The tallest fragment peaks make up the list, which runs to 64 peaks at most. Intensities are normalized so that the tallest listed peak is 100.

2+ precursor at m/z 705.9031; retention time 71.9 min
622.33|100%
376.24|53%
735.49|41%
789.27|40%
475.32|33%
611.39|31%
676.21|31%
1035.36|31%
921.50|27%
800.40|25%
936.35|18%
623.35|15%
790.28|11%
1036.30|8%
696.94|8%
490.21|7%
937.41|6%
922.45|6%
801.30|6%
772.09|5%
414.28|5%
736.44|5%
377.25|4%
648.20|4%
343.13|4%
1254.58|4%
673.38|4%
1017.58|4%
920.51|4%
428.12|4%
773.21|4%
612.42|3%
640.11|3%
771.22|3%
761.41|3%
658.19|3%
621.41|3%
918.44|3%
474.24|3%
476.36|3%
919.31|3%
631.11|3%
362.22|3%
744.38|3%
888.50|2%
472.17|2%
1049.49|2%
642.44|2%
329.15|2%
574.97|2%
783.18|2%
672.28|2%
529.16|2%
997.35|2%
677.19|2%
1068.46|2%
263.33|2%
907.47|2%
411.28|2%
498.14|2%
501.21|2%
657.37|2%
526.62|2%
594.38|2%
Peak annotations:
* 362.22 = b3
* 376.24 = y1
* 377.25 = y1 isotope
* 472.17 = b4-18
* 475.32 = y2
* 476.36 = y2 isotope
* 490.21 = b4
* 574.97 = y7^2+
* 622.33 = y3
* 623.35 = y3 isotope
* 648.20 = a5
* 658.19 = b5-18
* 676.21 = b5
* 677.19 = b5 isotope
* 696.94 = parent-18^2+
* 735.49 = y4
* 736.44 = y4 isotope
* 761.41 = a6
* 771.22 = b6-18
* 789.27 = b6
* 790.28 = b6 isotope
* 918.44 = b7-18
* 921.50 = y5
* 922.45 = y5 isotope
* 936.35 = b7
* 937.41 = b7 isotope
* 1017.58 = b8-18
* 1035.36 = b8
* 1036.30 = b8 isotope
* 1049.49 = y6
Proposed peptide: FDVQWIFVK(+229.16), probability 0.99
Modified residues: a TMT 6/10/11-plex tag on K9
Formula: C68[13C]4H104N13[15N]O15
Theoretical neutral mass: 1409.7910 Da
Intensity explained: 77%
Bonds covered: 7 of 8
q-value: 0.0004
Source protein: YTH domain-containing family protein 1 (YTHDF1, Q9BYJ9)
Location: 474-482
Species: Homo sapiens
Precursor neutral mass: 1409.792 Da

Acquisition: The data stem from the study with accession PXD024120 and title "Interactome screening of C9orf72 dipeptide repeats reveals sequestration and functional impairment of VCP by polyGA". The biological source of the sample is Homo sapiens. Biotin labelling of BioID2-DPR expressing HEK293T cells, streptavidin bead pull-down, on-bead trypsin digestion, C18 desalting, TMT labelling; 50 cm EASY-spray column, Orbitrap Fusion Lumos, MultiNotch MS3. The sample: strain: HEK293T; material: cells; extract: streptavidin pull-down of biotinylated proteins; mixed conditions: BioID2 alone, BioID2-polyGP, -polyGA, -polyPA, -polyGR, -polyPR, pools. Peptides were produced with trypsin as the protease. For these measurements the instrument was Orbitrap Fusion Lumos and fragmentation was done by CID. Low-resolution MS/MS; allow 0.5 m/z on fragment masses.